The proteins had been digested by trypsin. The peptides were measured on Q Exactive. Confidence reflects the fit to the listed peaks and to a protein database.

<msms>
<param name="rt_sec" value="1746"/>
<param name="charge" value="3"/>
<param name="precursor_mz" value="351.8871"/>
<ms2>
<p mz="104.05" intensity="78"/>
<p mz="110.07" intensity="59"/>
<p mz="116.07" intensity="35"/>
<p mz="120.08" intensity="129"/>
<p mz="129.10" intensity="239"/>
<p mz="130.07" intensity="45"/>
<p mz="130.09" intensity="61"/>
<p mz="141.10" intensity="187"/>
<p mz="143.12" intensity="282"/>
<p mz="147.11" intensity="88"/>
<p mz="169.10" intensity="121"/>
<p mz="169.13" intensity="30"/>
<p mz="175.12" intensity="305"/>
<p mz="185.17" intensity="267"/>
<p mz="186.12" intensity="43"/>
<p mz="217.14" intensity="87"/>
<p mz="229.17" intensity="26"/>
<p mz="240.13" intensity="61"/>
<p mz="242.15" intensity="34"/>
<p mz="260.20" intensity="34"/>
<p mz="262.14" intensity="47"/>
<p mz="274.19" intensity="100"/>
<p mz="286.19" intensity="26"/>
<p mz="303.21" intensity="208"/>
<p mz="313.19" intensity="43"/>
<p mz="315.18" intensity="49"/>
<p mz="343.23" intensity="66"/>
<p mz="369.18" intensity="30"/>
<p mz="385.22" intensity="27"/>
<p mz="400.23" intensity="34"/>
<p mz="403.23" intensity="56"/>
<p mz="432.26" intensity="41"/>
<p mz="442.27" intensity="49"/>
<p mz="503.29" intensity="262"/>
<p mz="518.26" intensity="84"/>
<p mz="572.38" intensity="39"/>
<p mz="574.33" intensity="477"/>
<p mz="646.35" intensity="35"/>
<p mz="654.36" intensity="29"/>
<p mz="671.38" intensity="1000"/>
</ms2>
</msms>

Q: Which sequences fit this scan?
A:
#1 LVGIPAAEKR (very high, 99%)

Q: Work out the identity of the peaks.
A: internal-PA-CO = 141.10; internal-PA = 169.10; y1 = 175.12; a2 = 185.17; internal-PAA = 240.13; y2-NH3 = 286.19; y2 = 303.21; internal-PAAE = 369.18; y3 = 432.26; y4 = 503.29; y5 = 574.33; y6-NH3 = 654.36; y6 = 671.38

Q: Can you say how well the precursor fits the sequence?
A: With a calculated m/z of 351.8854, the error comes to +5.0 ppm.

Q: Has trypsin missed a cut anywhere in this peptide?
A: 1; cleavage was missed after K9.

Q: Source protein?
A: ABC transporter ATP-binding protein (oppD, A0A0B7GUI8, Treponema phagedenis), residues 145 to 154; number of other genes with the same peptide: 1.

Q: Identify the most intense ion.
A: m/z 671.38 = y6; the last 6 residues (PAAEKR), charge 1+.